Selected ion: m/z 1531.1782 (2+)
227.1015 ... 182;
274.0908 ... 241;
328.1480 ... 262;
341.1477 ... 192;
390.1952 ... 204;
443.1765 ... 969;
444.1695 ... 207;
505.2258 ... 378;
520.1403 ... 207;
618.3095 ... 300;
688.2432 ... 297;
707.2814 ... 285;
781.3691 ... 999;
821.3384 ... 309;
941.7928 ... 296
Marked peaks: 227.1015 int PE, 328.1480 int PET, 341.1477 b3, 390.1952 y3, 443.1765 int PETD, 444.1695 int PWC(+57.02), 505.2258 y4, 618.3095 y5, 688.2432 int PWC(+57.02)ED, 781.3691 y6, 821.3384 b7
Ranking:
1) NPETDTYILFNPWC(+57.02)EDDAVYLDNEK [probable]
Elemental formula: C136H193N31O48S | Theoretical neutral mass: 3060.3335 Da | Mass error: +2.7 ppm | Matched intensity: 81% | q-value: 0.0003 | Residues whose order the peaks leave open: N1-E3, T4-Y7, I8-V19, N23-K25

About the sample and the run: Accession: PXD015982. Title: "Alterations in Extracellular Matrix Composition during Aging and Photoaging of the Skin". Organism(s): Homo sapiens. Digestion: trypsin. The mass spectrometer used for acquisition was LTQ Orbitrap Velos.